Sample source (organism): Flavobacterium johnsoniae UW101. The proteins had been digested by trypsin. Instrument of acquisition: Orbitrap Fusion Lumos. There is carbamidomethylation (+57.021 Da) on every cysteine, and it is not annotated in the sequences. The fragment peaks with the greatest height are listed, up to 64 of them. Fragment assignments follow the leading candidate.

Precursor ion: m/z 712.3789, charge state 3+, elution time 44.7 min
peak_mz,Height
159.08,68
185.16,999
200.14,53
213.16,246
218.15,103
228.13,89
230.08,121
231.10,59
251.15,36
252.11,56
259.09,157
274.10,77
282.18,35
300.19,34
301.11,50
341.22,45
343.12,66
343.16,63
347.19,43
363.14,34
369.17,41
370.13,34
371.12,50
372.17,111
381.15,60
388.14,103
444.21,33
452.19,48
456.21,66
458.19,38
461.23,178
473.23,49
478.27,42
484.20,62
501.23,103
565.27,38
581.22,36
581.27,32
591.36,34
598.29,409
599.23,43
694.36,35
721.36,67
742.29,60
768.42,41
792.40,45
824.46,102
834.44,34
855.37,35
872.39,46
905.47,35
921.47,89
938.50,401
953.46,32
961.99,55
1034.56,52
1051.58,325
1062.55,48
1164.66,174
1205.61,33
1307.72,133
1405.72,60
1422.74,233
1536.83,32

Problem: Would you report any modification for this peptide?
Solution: Yes, namely methylation on E9.

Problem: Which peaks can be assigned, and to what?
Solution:
- 218.15: y(2)
- 347.19: y(3)
- 461.23: y(4)
- 598.29: y(5)
- 824.46: y(7)
- 938.50: y(8)
- 1051.58: y(9)
- 1164.66: y(10)
- 1307.72: y(11)
- 1422.74: y(12)
- 768.42: y(13)++
- 961.99: y(17)++
- 213.16: b(2)
- 300.19: b(3)
- 200.14: y(2)-H2O
- 444.21: y(4)-NH3
- 581.27: y(5)-NH3
- 921.47: y(8)-NH3
- 1034.56: y(9)-NH3
- 1405.72: y(12)-NH3
- 282.18: b(3)-H2O
- 185.16: a(2)
- 159.08: SA internal
- 228.13: NL internal
- 230.08: DN internal
- 231.10: DE(me)-CO internal
- 251.15: LH internal
- 252.11: HN internal
- 259.09: DE(me) internal
- 274.10: SAD internal
- 301.11: ADN internal
- 341.22: LIN internal
- 343.16: DNL internal
- 363.14: HNE-H2O internal
- 372.17: LDE(me) internal
- 381.15: HNE internal
- 388.14: SADN internal
- 452.19: HNEA internal
- 458.19: DNLD internal
- 478.27: NLLH internal

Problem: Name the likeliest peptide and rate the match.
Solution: LVSADNLDE(me)LINLLHNEAK, 0.90

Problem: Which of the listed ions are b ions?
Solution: b2 and b3.

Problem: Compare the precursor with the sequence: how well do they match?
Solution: Expected m/z 712.3829; deviation -5.7 ppm.